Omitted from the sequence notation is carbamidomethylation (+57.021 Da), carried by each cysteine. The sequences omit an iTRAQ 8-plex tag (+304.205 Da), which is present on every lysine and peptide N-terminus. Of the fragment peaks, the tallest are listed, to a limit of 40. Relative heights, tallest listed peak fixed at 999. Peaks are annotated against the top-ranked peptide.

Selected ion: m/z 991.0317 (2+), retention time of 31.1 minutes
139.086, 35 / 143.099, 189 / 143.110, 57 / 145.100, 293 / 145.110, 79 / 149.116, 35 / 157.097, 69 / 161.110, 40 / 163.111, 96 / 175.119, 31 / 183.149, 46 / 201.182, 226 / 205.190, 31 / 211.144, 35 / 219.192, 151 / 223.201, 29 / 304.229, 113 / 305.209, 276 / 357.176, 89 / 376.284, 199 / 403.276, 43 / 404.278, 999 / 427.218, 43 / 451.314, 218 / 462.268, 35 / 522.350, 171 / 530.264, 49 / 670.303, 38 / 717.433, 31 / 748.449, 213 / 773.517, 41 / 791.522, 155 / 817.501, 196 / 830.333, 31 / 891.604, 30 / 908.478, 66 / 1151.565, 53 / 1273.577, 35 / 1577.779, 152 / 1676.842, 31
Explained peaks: 451.314: y1+ +K | 522.350: y2+ +A | 748.449: y4+ +PE | 908.478: y5+ +C | 1151.565: y7+ +NE | 1577.779: y11+ | 404.278: b1+ +V | 376.284: a1+ | 183.149: internal PL-CO | 211.144: internal PL | 427.218: internal PLTD | 670.303: internal PLTDNE | 305.209: whole tag
Leading candidate: VPLTDNECPEAK (99%)
Modified residues: only the fixed ones; Formula: C71[13C]14H141N21[15N]2O28S; Calculated monoisotopic mass: 1980.0448 Da; Share of listed intensity explained: 53%; Protein's organism: Penaeus vannamei; Stretches of unproven order: P2-D5, N6-E7, P9-E10

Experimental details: The sample comes from Penaeus vannamei. Recorded for this sample: material: hepatopancreas; treatment: white spot syndrome virus infection; time: 12 h post infection. The protease here was trypsin. Data were collected on Q Exactive HF.